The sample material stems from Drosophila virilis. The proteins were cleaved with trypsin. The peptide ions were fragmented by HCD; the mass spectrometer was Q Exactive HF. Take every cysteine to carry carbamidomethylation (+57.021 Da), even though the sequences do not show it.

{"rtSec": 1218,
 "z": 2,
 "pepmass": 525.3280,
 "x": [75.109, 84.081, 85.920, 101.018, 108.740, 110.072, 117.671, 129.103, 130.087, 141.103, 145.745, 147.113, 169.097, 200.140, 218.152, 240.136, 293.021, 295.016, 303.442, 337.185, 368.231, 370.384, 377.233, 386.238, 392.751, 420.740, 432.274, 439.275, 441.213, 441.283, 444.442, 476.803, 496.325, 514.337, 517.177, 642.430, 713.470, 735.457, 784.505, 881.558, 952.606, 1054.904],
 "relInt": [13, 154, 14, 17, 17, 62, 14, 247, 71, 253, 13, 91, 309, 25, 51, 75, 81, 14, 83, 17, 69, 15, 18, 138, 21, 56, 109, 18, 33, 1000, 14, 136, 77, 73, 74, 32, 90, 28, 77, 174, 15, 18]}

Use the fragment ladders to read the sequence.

The precursor ion (m/z 525.3280, charge 2+) has a neutral mass of 1048.641 Da.

The y ions, taken from the C-terminus, build up from water plus a proton (19.018):
y1 147.113: +128.095 = K
y2 218.152: +71.039 = A
y4 386.238: +168.086 = a mass that would fit A + P
y5 514.337: +128.099 = K
y6 642.430: +128.093 = K
y7 713.470: +71.040 = A
y8 784.505: +71.035 = A
y9 881.558: +97.053 = P
y10 952.606: +71.048 = A
Delta mass, final y ion to intact peptide (MH+): 97.04 = P

b-ion series, N-terminus onward, starting at 1.007 (a proton):
b2 169.097: +168.090 = a mass that would fit A + P
b4 337.185: +168.088 = a mass that would fit A + P

Partial sequence: PAPAAKK{168.086}AK.

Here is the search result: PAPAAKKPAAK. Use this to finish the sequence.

168.086 Da is PA, whose residues add up to 168.090.
Peptide mass: 1048.639 Da (calculated).

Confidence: 0.99
Assigned peaks: 147.113 y1, 218.152 y2, 386.238 y4, 514.337 y5, 642.430 y6, 713.470 y7, 784.505 y8, 392.751 y8 2+, 881.558 y9, 441.283 y9 2+, 952.606 y10, 476.803 y10 2+, 169.097 b2, 337.185 b4, 129.103 y1-H2O, 130.087 y1-NH3, 200.140 y2-H2O, 368.231 y4-H2O, 141.103 a2, 240.136 internal APA, 496.325 internal PAAKK, 84.081 immonium K-NH3